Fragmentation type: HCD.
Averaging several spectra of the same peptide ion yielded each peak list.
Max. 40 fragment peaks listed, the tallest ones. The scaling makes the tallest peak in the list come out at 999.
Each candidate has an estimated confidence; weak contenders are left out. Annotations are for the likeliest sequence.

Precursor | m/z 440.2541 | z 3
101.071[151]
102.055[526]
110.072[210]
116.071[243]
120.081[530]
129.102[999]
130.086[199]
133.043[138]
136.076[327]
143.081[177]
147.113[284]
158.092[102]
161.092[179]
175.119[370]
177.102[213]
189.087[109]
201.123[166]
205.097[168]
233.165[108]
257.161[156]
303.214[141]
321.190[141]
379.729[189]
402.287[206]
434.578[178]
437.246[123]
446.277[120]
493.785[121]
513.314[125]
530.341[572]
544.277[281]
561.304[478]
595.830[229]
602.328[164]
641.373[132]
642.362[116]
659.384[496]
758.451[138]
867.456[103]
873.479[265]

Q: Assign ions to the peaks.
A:
y1: 147.113
y2: 303.214
y3: 402.287
y4: 530.341
y5: 659.384
y6: 758.451
y6++: 379.729
y7: 873.479
y7++: 437.246
y8++: 493.785
y10++: 595.830
b4: 446.277
b5: 561.304
y1-H2O: 129.102
y1-NH3: 130.086
y4-NH3: 513.314
y4-NH3++: 257.161
y5-H2O: 641.373
y5-H2O++: 321.190
b3-H2O++: 158.092
b5-NH3: 544.277
b6-H2O: 642.362
p-NH3+++: 434.578
internal GF-CO: 177.102
internal GF: 205.097
imm(Q): 101.071
imm(E): 102.055
imm(F): 120.081

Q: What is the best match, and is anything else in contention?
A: KGFIDVEQVRK
Conf.: near certain
Other candidates: none close

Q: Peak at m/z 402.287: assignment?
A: The peak at m/z 402.287 is y3: the last 3 residues (VRK), charge 1+.

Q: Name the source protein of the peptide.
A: Glucose-1-phosphate thymidylyltransferase 1 (rfbA, P37744), residues 261 to 271.

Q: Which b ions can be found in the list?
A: b4 and b5.

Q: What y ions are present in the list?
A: y1, y2, y3, y4, y5, y6, y7, y8 and y10.